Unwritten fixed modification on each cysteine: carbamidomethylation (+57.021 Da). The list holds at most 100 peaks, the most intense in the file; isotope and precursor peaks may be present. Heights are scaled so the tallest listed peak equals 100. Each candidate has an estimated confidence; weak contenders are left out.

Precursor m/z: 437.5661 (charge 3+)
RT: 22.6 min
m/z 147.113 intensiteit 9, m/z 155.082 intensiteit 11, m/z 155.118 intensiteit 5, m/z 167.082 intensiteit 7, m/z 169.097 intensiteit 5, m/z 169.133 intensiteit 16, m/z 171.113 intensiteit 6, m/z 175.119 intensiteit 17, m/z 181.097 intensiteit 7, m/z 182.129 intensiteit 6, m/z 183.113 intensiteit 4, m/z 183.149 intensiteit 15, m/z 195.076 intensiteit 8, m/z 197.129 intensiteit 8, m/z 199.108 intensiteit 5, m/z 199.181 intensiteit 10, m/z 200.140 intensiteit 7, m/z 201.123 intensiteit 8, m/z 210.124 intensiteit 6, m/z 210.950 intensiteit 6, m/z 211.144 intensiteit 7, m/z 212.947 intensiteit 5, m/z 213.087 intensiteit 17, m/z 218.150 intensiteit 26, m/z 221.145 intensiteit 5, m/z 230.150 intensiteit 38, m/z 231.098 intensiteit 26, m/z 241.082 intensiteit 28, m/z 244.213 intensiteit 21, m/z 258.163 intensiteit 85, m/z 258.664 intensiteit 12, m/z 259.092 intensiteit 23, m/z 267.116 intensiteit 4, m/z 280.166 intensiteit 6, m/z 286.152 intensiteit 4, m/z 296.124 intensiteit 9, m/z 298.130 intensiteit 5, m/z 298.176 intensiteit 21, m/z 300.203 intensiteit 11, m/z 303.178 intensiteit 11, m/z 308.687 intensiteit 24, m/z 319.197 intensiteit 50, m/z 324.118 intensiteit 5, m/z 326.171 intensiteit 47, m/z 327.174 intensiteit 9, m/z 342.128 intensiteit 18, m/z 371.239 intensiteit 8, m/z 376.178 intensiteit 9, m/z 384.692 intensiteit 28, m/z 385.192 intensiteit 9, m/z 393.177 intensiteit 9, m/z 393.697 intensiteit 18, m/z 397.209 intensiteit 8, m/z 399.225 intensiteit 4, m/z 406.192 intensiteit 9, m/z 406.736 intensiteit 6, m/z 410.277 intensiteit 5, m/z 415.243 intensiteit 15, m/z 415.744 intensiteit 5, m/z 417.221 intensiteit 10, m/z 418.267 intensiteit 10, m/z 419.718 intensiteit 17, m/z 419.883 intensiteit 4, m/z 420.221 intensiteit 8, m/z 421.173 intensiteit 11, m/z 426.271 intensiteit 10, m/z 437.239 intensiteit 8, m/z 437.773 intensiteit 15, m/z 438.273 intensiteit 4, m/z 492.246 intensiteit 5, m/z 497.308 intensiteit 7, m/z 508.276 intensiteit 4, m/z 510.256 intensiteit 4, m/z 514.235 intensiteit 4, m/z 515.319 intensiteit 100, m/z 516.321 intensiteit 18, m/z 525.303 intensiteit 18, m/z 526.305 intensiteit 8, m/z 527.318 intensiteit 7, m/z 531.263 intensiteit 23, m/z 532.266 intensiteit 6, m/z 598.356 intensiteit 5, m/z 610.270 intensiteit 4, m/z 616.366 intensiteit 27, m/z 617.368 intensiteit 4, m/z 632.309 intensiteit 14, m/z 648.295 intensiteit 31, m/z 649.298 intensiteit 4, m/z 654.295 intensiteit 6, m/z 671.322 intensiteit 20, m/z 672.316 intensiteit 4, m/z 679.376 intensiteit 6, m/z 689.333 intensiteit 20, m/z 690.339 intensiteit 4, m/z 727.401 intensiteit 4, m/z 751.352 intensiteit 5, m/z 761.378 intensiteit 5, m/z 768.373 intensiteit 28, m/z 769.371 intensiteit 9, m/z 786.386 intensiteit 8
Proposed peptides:
1) KAPLDPGTNNQR 0.99
PTMs: none | Elemental formula: C54H91N19O19 | Monoisotopic mass: 1309.6739 Da | Bonds covered: 9 of 11 | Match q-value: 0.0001 | Observed mass: 1309.676 Da | Residues the ladder does not order: K1-A2, P3-L4
Matched peaks: y1 at 175.119 | b2-H2O at 182.129 | b2-NH3 at 183.113 | b4-NH3 2+ at 197.129 | b2 at 200.140 | b3-NH3 at 280.166 | y2-NH3 at 286.152 | y2 at 303.178 | internal-PLD at 326.171 | internal-PLD M+1 at 327.174 | y7-H2O 2+ at 384.692 | y7-H2O 2+ M+1 at 385.192 | y7 2+ at 393.697 | internal-APLD at 397.209 | b4 at 410.277 | y3 at 417.221 | a5 at 497.308 | b5-NH3 at 508.276 | y4-NH3 at 514.235 | b5 at 525.303 | b5 M+1 at 526.305 | y4 at 531.263 | y4 M+1 at 532.266 | y5 at 632.309 | y6-H2O at 671.322 | b7 at 679.376 | y6 at 689.333 | y6 M+1 at 690.339 | y7-H2O at 768.373 | y7-H2O M+1 at 769.371 | y7 at 786.386
Likely co-fragmented peptide: EETPVTKA [z=2] - y2 at 218.150 | b2 at 259.092 | y3 at 319.197 | y4 at 418.267 | y5 at 515.319 | y6 at 616.366

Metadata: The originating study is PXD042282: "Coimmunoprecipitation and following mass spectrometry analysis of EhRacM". Sample organism: Entamoeba histolytica HM-1:IMSS. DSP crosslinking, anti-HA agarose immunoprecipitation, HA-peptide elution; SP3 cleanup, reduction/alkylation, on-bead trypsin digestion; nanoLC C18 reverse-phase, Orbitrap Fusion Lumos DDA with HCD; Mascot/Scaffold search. Sample conditions: strain: HM-1:IMSS; material: trophozoites; genotype: empty vector (pEhEx-HA mock); treatment: DSP crosslinking; medium: BIS medium; extract: anti-HA co-immunoprecipitation eluate. Digestion protease: trypsin. Measured on Orbitrap Fusion Lumos.